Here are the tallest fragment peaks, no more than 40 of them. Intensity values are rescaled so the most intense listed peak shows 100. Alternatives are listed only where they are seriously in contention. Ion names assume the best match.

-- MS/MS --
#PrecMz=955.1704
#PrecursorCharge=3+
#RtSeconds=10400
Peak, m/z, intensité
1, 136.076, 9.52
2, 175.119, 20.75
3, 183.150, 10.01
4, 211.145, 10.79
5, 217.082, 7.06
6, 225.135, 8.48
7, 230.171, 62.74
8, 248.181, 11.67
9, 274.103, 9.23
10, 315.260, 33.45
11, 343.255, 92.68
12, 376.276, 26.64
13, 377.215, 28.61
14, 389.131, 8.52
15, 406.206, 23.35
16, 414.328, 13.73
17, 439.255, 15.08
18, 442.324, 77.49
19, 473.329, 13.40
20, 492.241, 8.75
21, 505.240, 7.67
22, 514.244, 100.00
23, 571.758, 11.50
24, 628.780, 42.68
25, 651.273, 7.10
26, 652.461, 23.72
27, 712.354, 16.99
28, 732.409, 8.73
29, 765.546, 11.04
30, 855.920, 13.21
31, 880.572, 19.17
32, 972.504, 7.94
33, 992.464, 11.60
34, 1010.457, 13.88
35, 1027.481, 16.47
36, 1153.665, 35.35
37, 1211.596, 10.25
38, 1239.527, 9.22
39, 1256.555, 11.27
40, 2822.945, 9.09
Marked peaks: y1 +R (175.119) | y3 +TT (377.215) | y4 +D (492.241) | y6 2+ +YR (406.206) | y8 +SE (1027.481) | y8 2+ (514.244) | y9 2+ +N[Deamidated] (571.758) | y11 +GG (1256.555) | y11 2+ (628.780) | y15 2+ (855.920) | y18 2+ +TGD (992.464) | y22 2+ (1211.596) | b1 +[TMT6plex]-L (343.255) | b2 +V (442.324) | b4 +PL (652.461) | b5 +L (765.546) | b6 +D (880.572) | b9 +TGD (1153.665) | y8-NH3 (1010.457) | y8-H2O 2+ (505.240) | y11-NH3 (1239.527) | a1 (315.260) | a2 (414.328) | PL-CO internal (183.150) | PL internal (211.145) | DT internal (217.082) | DTG internal (274.103) | DTGD internal (389.131) | PLLD internal (439.255) | immonium Y (136.076) | intact tag (230.171)
Interpretation: [TMT6plex]-LVPLLDTGDIIIDGGN[Deamidated]SEYRDTTR
Chance of being right: 0.99
Modifications: a TMT 6/10/11-plex tag on the N-terminus and deamidation on N16
Chemical formula: C121[13C]4H204N31[15N]O44
Monoisotopic mass: 2862.4814 Da
Matched intensity: 87%
Organism: Homo sapiens

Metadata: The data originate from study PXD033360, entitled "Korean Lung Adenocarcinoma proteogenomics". The sample is from Homo sapiens. Proteogenomic study of lung adenocarcinoma in never-smokers lacking EGFR and ALK alterations, integrating genome, transcriptome and TMT-based proteome and phosphoproteome of tumors and adjacent normal tissue. Tumors were classified into proliferation, immune, angiogenesis and metabolism subgroups with distinct outcomes. Each run is one high-pH fraction of a TMT 10-plex set mixing several patients' samples. Conditions of this sample: material: lung tissue; clinical group: never-smoker lung adenocarcinoma without EGFR or ALK alteration; extract: tryptic peptides, high-pH reversed-phase fraction, global proteome; fraction: 18. Proteins were cut into peptides with trypsin. Spectra were acquired by HCD fragmentation; the instrument was Q Exactive.